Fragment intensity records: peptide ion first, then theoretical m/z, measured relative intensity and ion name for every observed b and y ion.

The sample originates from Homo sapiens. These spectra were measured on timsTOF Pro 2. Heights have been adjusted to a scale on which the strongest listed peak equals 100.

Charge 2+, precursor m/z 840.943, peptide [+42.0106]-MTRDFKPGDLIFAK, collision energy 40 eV
365.218,100 <y3>
431.207,44 <b3>
591.386,65 <y5>
693.302,64 <b5>
821.397,45 <b6>
1090.499,48 <b9>
1135.651,47 <y10>
1203.583,36 <b10>
1316.667,28 <b11>

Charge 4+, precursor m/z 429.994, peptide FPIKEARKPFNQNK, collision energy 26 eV
389.214,28 <y3>
503.257,35 <y4>
551.809,23 <y9^2>
616.331,11 <y10^2>
650.326,14 <y5>
680.378,100 <y11^2>
686.387,10 <b6>
728.907,42 <b12^2>
736.920,42 <y12^2>
747.378,45 <y6>
970.583,8 <b8>
1231.654,19 <y10>
1359.749,18 <y11>

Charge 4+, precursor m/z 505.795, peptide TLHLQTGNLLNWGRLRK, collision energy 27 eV
352.198,85 <b3>
408.254,12 <y6^2>
416.298,23 <y3>
465.275,100 <y7^2>
465.282,44 <b4>
489.772,46 <b9^2>
521.817,67 <y8^2>
578.359,36 <y9^2>
593.341,27 <b5>
635.381,66 <y10^2>
663.891,58 <y11^2>
714.415,41 <y12^2>
724.886,20 <b13^2>
751.410,9 <b7>
778.444,35 <y13^2>
865.453,34 <b8>
978.537,32 <b9>

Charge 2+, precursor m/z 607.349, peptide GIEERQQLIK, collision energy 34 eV
585.299,71 <b5>
629.398,59 <y5>
713.358,78 <b6>
785.499,99 <y6>
841.416,61 <b7>
914.542,85 <y7>
954.500,100 <b8>
1043.584,33 <y8>
1067.584,51 <b9>

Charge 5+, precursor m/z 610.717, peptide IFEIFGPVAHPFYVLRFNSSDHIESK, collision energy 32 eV
363.187,72 <y3>
390.202,56 <b3>
613.330,54 <y5>
678.361,22 <b12^2>
847.928,80 <y14^2>
969.989,67 <y16^2>
1038.519,53 <y17^2>
1074.037,100 <y18^2>
1163.533,15 <y10>
1172.098,92 <y20^2>

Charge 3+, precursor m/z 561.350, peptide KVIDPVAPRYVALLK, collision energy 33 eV
228.171,25 <b2>
260.197,36 <y2>
341.255,22 <b3>
362.224,15 <b7^2>
373.281,12 <y3>
444.318,33 <y4>
456.282,36 <b4>
515.824,32 <y9^2>
553.334,52 <b5>
565.358,21 <y10^2>
613.885,100 <y11^2>
619.866,20 <b11^2>
652.403,25 <b6>
655.385,35 <b12^2>
671.398,63 <y12^2>
706.450,23 <y6>
711.927,46 <b13^2>
723.440,24 <b7>
727.940,46 <y13^2>
768.469,38 <b14^2>
777.474,53 <y14^2>
862.551,9 <y7>
959.604,19 <y8>
1030.641,17 <y9>
1129.709,26 <y10>
1226.762,3 <y11>
1309.763,18 <b12>
1341.789,22 <y12>
1422.847,28 <b13>

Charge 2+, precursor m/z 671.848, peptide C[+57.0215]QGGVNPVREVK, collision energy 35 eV
616.251,89 <b6>
727.446,100 <y6>
841.489,35 <y7>
968.473,34 <b9>
997.579,65 <y9>
1054.600,44 <y10>

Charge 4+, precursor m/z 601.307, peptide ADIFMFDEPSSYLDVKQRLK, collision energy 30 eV
300.155,36 <b3>
336.729,85 <y5^2>
386.264,27 <y6^2>
416.298,5 <y3>
443.777,32 <y7^2>
447.224,16 <b4>
500.319,29 <y8^2>
544.357,18 <y4>
578.264,9 <b5>
581.851,27 <y9^2>
625.367,16 <y10^2>
668.883,73 <y11^2>
672.452,20 <y5>
717.409,100 <y12^2>
725.333,17 <b6>
771.520,18 <y6>
781.930,19 <y13^2>
839.444,33 <y14^2>
840.360,18 <b7>
886.547,6 <y7>
912.978,57 <y15^2>
929.932,13 <b16^2>
969.402,10 <b8>
978.498,25 <y16^2>
999.631,29 <y8>
1433.811,13 <y12>

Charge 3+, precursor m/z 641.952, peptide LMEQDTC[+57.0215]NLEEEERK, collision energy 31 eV
410.196,36 <y6^2>
432.257,52 <y3>
561.299,67 <y4>
690.342,28 <y5>
711.812,73 <y11^2>
775.841,42 <y12^2>
819.384,47 <y6>
840.362,100 <y13^2>
932.468,10 <y7>
992.381,5 <b8>
1046.511,12 <y8>
1206.542,28 <y9>